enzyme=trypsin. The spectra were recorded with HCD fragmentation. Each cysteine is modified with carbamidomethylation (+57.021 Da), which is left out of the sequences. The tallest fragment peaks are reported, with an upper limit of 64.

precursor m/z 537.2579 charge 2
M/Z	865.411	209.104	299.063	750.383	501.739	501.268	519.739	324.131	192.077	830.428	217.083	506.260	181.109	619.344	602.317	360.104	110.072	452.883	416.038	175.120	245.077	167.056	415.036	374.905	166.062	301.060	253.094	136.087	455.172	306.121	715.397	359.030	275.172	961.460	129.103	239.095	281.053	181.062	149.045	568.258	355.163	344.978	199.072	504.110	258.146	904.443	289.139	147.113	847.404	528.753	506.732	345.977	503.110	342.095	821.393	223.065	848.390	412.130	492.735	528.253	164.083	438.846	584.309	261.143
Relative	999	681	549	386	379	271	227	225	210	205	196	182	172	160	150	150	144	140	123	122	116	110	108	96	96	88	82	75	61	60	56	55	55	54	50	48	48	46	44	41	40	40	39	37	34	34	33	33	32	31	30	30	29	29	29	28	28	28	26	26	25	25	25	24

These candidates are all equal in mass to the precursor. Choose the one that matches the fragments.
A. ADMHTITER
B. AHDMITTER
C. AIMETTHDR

The answer is B.

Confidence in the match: 99%
Interpreted peaks: 175.120: y1+, 506.260: y4+, 619.344: y5+, 750.383: y6+, 865.411: y7+, 501.739: y8++, 209.104: b2+, 324.131: b3+, 455.172: b4+, 568.258: b5+, 602.317: y5-NH3+, 847.404: y7-H2O+, 848.390: y7-NH3+, 492.735: y8-H2O++, 306.121: b3-H2O+, 181.109: a2+, 528.253: parent-H2O++, 253.094: internal-HD, 110.072: immonium H, 528.753: parent-H2O++ isotope